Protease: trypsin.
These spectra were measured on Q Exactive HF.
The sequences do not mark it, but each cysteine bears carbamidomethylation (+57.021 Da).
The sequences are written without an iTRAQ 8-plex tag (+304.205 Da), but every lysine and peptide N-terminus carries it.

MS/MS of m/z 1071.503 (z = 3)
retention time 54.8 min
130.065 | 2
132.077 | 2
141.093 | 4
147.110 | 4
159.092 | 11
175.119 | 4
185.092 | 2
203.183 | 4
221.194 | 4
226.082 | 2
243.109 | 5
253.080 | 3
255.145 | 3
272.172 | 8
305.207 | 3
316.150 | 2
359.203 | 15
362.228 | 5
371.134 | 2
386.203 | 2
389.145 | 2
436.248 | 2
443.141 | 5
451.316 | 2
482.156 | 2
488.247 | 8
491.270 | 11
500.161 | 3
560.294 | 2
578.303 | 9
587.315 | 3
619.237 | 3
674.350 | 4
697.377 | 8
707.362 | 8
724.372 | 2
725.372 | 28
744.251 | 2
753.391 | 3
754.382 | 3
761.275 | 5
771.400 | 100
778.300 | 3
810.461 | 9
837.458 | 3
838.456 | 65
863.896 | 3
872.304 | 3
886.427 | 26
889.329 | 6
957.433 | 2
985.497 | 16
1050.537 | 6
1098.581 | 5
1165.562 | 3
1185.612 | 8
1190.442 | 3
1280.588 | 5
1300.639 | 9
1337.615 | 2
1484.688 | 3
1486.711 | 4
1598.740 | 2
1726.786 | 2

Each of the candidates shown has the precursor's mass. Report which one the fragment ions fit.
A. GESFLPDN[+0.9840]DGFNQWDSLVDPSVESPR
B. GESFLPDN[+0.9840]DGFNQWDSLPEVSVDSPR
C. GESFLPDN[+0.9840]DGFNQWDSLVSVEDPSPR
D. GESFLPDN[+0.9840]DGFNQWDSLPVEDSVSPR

Option A. Tally of matched b and y ions: 25 for A, 20 for B, 21 for C and 20 for D.

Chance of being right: 99%
Ion assignments: 159.092: imm. W | 175.119: y1 | 185.092: PS internal | 243.109: NQ internal | 255.145: y2-NH3 | 272.172: y2 | 316.150: DSL internal | 359.203: y3 | 371.134: WDS-H2O internal | 386.203: y7++ | 389.145: WDS internal | 443.141: PDN[+0.9840]D internal | 488.247: y4 | 491.270: b2 | 500.161: PDN[+0.9840]DG internal | 560.294: b3-H2O | 578.303: b3 | 587.315: y5 | 674.350: y6 | 707.362: b4-H2O | 725.372: b4 | 753.391: y7-H2O | 754.382: y7-NH3 | 771.400: y7 | 810.461: a5 | 838.456: b5 | 886.427: y8 | 985.497: y9 | 1050.537: b7 | 1098.581: y10 | 1165.562: b8 | 1185.612: y11 | 1280.588: b9 | 1300.639: y12 | 1337.615: b10 | 1484.688: b11 | 1486.711: y13 | 1598.740: b12 | 1726.786: b13